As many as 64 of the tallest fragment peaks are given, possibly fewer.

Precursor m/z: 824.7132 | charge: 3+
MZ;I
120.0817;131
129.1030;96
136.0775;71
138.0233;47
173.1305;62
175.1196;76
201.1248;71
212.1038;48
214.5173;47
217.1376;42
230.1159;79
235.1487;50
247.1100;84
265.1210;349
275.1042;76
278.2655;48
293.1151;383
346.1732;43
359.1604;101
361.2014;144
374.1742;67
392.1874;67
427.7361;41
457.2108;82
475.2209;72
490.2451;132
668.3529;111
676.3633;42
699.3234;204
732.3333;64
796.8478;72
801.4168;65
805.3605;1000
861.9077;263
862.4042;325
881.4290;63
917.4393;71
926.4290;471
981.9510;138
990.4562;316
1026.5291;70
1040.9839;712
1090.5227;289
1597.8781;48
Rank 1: EYVTQEIPDNMRDLYDEWR - confident
Elemental formula: C108H158N28O37S; Theoretical neutral mass: 2471.1063 Da; Mass error: +4.6 ppm; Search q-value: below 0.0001; Protein: Elongation factor G (fusA, A0A4P6HNU5); Location: 194-212; Observed mass: 2471.118 Da; Order taken from the database: E1-Y2, P8-D9, N10-D13, L14-D16
Fragment annotation: 136.0775 = imm(Y) | 173.1305 = int. VT-CO | 175.1196 = y1 | 201.1248 = int. VT | 212.1038 = int. TQ-H2O | 230.1159 = int. TQ | 265.1210 = a2 | 275.1042 = b2-H2O | 293.1151 = b2 | 359.1604 = int. TQE | 361.2014 = y2 | 374.1742 = b3-H2O | 392.1874 = b3 | 475.2209 = b4-H2O | 490.2451 = y3 | 699.3234 = y10++ | 732.3333 = b6-H2O | 796.8478 = y12-NH3++ | 805.3605 = y12++ | 861.9077 = y13++ | 862.4042 = y13++ M+1 | 881.4290 = y6 | 926.4290 = y14++ | 981.9510 = y15-NH3++ | 990.4562 = y15++ | 1040.9839 = y16++ | 1090.5227 = y17++

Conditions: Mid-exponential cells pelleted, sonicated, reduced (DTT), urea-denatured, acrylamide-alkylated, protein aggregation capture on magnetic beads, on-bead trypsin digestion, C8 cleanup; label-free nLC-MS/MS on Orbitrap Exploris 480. Proteolysis was carried out with trypsin. The peptide ions were fragmented by HCD; the mass spectrometer was Orbitrap Exploris 480.